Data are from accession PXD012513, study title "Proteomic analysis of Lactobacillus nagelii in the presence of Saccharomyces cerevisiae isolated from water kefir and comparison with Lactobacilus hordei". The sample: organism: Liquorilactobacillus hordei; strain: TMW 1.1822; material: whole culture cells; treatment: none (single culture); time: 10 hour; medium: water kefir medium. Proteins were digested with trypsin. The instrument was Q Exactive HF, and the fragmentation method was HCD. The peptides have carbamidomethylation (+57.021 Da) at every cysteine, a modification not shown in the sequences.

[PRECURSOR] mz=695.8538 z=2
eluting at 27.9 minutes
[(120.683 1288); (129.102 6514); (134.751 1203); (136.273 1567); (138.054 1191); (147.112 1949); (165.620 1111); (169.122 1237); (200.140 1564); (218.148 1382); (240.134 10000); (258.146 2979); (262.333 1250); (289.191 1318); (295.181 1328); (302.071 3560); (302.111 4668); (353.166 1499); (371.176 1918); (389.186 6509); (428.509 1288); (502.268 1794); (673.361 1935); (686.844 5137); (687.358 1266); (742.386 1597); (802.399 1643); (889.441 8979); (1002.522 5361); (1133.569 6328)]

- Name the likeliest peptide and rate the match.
  EKMISEGQQAAAK - 0.99

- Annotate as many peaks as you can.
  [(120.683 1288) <?>; (129.102 6514) <y1-H2O>; (134.751 1203) <?>; (136.273 1567) <?>; (138.054 1191) <?>; (147.112 1949) <y1>; (165.620 1111) <?>; (169.122 1237) <?>; (200.140 1564) <y2-H2O>; (218.148 1382) <y2>; (240.134 10000) <b2-H2O>; (258.146 2979) <b2>; (262.333 1250) <?>; (289.191 1318) <y3>; (295.181 1328) <?>; (302.071 3560) <?>; (302.111 4668) <?>; (353.166 1499) <?>; (371.176 1918) <b3-H2O>; (389.186 6509) <b3>; (428.509 1288) <?>; (502.268 1794) <b4>; (673.361 1935) <y7>; (686.844 5137) <prec-H2O 2+>; (687.358 1266) <?>; (742.386 1597) <?>; (802.399 1643) <y8>; (889.441 8979) <y9>; (1002.522 5361) <y10>; (1133.569 6328) <y11>]